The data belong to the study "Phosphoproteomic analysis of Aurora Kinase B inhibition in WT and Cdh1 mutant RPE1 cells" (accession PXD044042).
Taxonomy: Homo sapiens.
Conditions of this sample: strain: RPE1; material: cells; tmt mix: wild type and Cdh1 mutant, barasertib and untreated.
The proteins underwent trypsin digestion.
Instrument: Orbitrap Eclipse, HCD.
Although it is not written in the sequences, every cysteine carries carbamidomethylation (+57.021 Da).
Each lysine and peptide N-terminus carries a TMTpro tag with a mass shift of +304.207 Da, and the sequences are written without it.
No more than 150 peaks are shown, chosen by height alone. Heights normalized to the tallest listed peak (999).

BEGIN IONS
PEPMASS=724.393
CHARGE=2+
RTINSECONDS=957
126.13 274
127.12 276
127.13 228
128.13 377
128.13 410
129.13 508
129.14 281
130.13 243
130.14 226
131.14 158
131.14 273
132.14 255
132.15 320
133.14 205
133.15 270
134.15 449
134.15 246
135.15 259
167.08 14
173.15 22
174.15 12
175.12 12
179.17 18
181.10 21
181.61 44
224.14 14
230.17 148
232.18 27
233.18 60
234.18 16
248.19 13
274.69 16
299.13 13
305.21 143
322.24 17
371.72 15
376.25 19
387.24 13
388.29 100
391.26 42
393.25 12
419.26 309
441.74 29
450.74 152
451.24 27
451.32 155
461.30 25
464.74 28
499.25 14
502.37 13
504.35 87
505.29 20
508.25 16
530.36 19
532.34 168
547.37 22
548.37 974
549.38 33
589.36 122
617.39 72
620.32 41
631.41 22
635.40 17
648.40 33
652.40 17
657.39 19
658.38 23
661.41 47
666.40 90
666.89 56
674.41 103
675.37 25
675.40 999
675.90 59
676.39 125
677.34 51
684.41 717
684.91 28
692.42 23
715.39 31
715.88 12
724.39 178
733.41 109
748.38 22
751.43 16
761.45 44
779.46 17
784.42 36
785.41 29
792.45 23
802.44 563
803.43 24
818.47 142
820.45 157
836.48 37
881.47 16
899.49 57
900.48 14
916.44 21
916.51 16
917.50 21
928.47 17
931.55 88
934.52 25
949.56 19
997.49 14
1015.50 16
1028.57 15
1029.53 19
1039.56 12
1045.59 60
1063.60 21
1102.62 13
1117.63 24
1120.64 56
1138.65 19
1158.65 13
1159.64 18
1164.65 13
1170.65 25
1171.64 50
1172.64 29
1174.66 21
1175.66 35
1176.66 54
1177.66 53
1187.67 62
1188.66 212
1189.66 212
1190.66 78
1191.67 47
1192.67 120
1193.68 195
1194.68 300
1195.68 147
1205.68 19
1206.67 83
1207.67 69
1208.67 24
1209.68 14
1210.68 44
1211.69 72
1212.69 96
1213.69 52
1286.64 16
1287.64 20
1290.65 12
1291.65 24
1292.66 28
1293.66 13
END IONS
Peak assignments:
451.32 → y1 +K
548.37 → y2 +P
733.41 → b6
530.36 → y2-18
617.39 → y3-98
802.44 → b7-98
899.49 → b8-98
675.40 → prec-98^2
715.39 → prec-18^2
715.88 → prec-17^2
724.39 → prec^2
305.21 → whole tag
126.13 → reporter
127.12 → reporter
127.13 → reporter
128.13 → reporter
128.13 → reporter
129.13 → reporter
129.14 → reporter
130.13 → reporter
130.14 → reporter
131.14 → reporter
131.14 → reporter
132.14 → reporter
132.15 → reporter
133.14 → reporter
133.15 → reporter
134.15 → reporter
134.15 → reporter
135.15 → reporter
549.38 → y2 iso1
675.90 → prec-98^2 iso1
803.43 → b7-98 iso1
Candidate sequences:
#1 SGGGGIS[Phospho]PK	fairly confident, 85%
#2 SGGGIGS[Phospho]PK	doubtful, 10%
These differ by one swap of neighbours.
Chemical formula: C47[13C]14H105N12[15N]4O21P
Theoretical neutral mass: 1446.7729 Da
Cleavages seen: 3 of 8
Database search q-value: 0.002
Protein match: E3 ubiquitin-protein ligase CHFR (CHFR, Q96EP1)
Measured neutral mass: 1446.771 Da
Residues whose order the peaks leave open: S1-I6